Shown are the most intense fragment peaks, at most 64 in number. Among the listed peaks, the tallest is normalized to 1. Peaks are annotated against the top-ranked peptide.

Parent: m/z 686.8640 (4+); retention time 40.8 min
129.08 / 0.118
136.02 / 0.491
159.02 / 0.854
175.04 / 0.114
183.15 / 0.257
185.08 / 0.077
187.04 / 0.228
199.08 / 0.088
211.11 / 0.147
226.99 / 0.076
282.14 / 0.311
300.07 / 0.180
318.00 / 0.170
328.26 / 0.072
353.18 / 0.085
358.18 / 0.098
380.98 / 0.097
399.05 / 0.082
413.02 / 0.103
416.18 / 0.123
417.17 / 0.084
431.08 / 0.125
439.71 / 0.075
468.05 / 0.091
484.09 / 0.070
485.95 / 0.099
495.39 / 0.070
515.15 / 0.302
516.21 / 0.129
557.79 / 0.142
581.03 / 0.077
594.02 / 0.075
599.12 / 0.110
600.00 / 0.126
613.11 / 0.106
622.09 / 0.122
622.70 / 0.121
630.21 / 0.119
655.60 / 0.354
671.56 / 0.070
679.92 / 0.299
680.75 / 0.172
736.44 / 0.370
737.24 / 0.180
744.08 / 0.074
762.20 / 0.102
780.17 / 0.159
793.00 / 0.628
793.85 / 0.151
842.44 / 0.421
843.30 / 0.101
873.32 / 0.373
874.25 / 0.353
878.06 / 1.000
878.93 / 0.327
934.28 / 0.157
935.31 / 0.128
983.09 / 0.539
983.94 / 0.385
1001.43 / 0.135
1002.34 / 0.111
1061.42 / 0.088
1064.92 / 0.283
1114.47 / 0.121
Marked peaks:
| m/z | ion |
|---|---|
| 175.04 | y1 +R |
| 416.18 | y3 +QL |
| 515.15 | y4 +V |
| 630.21 | y5 +D |
| 873.32 | y7 +NE |
| 1001.43 | y8 +K |
| 1114.47 | y9 +L |
| 557.79 | y9^2 |
| 679.92 | y11^2 +DE |
| 736.44 | y12^2 +I |
| 793.00 | y13^2 +L |
| 842.44 | y14^2 +V |
| 878.06 | y15^2 +A |
| 934.28 | y16^2 +I |
| 983.09 | y17^2 +P |
| 655.60 | y17^3 |
| 1064.92 | y18^2 +Y |
| 187.04 | b2 +SV |
| 780.17 | b7 |
| 1061.42 | b10 +PIA |
| 599.12 | b6-H2O |
| 762.20 | b7-H2O |
| 159.02 | a2 |
| 399.05 | b4-H2O or y3-NH3 |
| 136.02 | Y immonium |
| 516.21 | y4 iso1 |
Best candidate: SVDDSLYPIAVLIDELKNEDVQLR, firm, 99%
Modified residues: none | Molecular formula: C121H198N30O42 | Theoretical neutral mass: 2743.4280 Da | Precursor error: -0.4 ppm | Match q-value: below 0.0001 | Taxon: Drosophila melanogaster | Observed mass: 2743.427 Da | Order taken from the database: S1-V2, D3-L6, D14-E15, N18-E19, Q22-L23

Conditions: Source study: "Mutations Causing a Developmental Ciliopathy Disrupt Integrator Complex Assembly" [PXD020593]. Species listed for the study: Drosophila melanogaster and Homo sapiens. Recorded for this sample: strain: S2. The digestion used trypsin. Source instrument: Orbitrap Fusion. Expect fragment mass errors of up to 0.5 m/z.